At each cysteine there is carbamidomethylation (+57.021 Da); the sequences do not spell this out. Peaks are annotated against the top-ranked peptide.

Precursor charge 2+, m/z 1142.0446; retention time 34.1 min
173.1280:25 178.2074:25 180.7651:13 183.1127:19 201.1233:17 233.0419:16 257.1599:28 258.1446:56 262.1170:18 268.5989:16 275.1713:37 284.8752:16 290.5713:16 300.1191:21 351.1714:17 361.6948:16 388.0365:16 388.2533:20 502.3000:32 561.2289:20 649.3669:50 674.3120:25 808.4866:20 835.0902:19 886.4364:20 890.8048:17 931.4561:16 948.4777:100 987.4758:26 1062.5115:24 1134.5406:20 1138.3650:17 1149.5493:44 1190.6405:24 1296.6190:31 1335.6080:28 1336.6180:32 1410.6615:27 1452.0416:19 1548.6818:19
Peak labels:
y8 948.4777
y2-17 258.1446
y5 649.3669
y10 1149.5493
y2 275.1713
b12 M+1 1336.6180
y4 502.3000
y11 1296.6190
y2-18 257.1599
b12 1335.6080
y12 1410.6615
b9 987.4758
a2 173.1280
internal-PSDFNL 674.3120
y9 1062.5115
internal-PSD 300.1191
b10 1134.5406
y3 388.2533
internal-PSDFN 561.2289
b2-18 183.1127
internal-NF 262.1170
b2 201.1233
y8-17 931.4561
Candidates, best first:
1. VTVDDTNKNFSNPSDFNLQK | 0.99
PTMs: none; Precursor error: -3.0 ppm; Intensity explained: 70%; Cleavages seen: 10 of 19; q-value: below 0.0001; Source protein: SusC-like TonB-dependent receptor (Fjoh_1560, A5FJN2); Taxon: Flavobacterium johnsoniae; Order taken from the database: V1-T2, V3-K8, P13-D15, Q19-K20

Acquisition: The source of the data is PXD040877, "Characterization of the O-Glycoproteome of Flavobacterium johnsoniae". The biological material was derived from Flavobacterium johnsoniae UW101. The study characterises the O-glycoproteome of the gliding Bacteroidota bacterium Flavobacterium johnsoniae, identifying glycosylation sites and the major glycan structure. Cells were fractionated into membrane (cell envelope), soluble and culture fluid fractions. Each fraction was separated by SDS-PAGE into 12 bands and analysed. Sample conditions: strain: UW101; extract: SDS-PAGE gel bands, trypsin digest. Peptides were generated by digestion with trypsin. Recorded on Orbitrap Fusion Lumos.